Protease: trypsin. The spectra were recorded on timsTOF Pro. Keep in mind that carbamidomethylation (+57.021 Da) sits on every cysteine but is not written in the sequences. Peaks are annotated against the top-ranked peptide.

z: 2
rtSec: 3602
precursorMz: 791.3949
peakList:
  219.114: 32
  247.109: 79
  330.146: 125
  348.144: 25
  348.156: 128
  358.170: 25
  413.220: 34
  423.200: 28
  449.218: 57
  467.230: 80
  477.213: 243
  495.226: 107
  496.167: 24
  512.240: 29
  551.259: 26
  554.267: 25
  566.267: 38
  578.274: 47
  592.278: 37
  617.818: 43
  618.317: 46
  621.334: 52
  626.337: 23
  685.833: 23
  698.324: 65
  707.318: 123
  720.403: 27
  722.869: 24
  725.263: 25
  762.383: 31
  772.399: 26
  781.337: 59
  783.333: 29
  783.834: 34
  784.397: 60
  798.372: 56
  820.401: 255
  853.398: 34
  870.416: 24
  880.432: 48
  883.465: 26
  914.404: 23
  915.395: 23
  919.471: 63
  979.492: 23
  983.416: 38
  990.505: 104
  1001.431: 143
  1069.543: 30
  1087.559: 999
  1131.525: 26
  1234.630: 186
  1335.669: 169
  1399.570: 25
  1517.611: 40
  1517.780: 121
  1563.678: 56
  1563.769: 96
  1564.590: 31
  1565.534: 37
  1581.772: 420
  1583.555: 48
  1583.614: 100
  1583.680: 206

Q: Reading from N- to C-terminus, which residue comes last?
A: Lysine, K.

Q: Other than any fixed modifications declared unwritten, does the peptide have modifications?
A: Yes, the peptide carries oxidation on M1.

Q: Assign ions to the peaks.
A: y6 = 578.274 | y7 = 707.318 | y8 = 820.401 | y9 = 919.471 | y10 = 990.505 | y11 = 1087.559 | y12 = 1234.630 | y12^2 = 617.818 | y13 = 1335.669 | b2 = 247.109 | b3 = 348.156 | b4 = 495.226 | b5 = 592.278 | b7 = 762.383 | y11-H2O = 1069.543 | b3-H2O = 330.146 | b4-H2O = 477.213 | a2 = 219.114 | a4 = 467.230 | p = 1581.772 | y12^2 iso1 = 618.317

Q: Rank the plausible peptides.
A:
#1 M[+15.9949]VTFPAVIESGSEAK [0.99]

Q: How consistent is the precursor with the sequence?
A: theoretical_mz=791.3951; error=-0.2 ppm.

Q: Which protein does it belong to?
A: LOW QUALITY PROTEIN: alpha-2-macroglobulin-like (LOC113115112, A0A6P6QY62, Carassius auratus), residues 39 to 53 (shared; other genes: 44).

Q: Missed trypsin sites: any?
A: No missed cleavages.

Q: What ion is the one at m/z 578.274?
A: Identity of m/z 578.274: y6 - the last 6 residues (SGSEAK), charge 1+.